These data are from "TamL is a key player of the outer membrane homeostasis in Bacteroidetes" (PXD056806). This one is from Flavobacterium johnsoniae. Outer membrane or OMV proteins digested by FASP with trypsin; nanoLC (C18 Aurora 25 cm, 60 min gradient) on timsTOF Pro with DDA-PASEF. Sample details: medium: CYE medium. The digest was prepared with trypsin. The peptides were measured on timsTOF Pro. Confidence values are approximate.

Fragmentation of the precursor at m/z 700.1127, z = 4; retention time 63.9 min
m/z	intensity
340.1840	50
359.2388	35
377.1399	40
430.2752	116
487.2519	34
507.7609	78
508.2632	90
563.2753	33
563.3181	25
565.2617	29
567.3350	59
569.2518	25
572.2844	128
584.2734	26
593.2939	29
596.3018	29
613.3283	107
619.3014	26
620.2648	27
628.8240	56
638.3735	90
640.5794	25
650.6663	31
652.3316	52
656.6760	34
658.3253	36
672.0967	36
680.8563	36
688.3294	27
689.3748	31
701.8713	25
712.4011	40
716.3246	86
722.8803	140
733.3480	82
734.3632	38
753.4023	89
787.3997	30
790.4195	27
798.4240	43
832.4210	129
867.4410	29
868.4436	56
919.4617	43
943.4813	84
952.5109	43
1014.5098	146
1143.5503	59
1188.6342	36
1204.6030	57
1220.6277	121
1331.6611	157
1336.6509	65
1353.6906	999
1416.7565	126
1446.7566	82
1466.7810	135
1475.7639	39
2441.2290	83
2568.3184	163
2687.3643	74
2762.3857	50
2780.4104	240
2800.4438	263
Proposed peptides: {"LDKDNFVKNEQLPIEFNDAHAALR": "confident"}
PTMs: none; Elemental formula: C124H193N35O39; Theoretical neutral mass: 2796.4195 Da; Share of listed intensity explained: 59%; Source protein: Uncharacterized protein (SAMN05444388_11124, A0A1M5T826); Species: Flavobacterium johnsoniae; Order not fixed by the main ion series: L1-K3, D4-F6, N9-Q11, A22-R24
Assignments: 359.2388 -> y3, 430.2752 -> y4, 567.3350 -> y5, 638.3735 -> y6, 753.4023 -> y7, 867.4410 -> y8, 1014.5098 -> y9, 507.7609 -> y9 2+, 1143.5503 -> y10, 572.2844 -> y10 2+, 628.8240 -> y11 2+, 1353.6906 -> y12, 1466.7810 -> y13, 919.4617 -> y16 2+, 2441.2290 -> y21, 733.3480 -> b6, 832.4210 -> b7, 1331.6611 -> b11, 722.8803 -> b12 2+, 563.2753 -> y10-H2O 2+, 1336.6509 -> y12-NH3, 340.1840 -> b3-NH3, 569.2518 -> b5-NH3, 716.3246 -> b6-NH3, 943.4813 -> b8-NH3, 593.2939 -> b10-H2O 2+, 487.2519 -> int. PIEF, 508.2632 -> y9 2+ 13C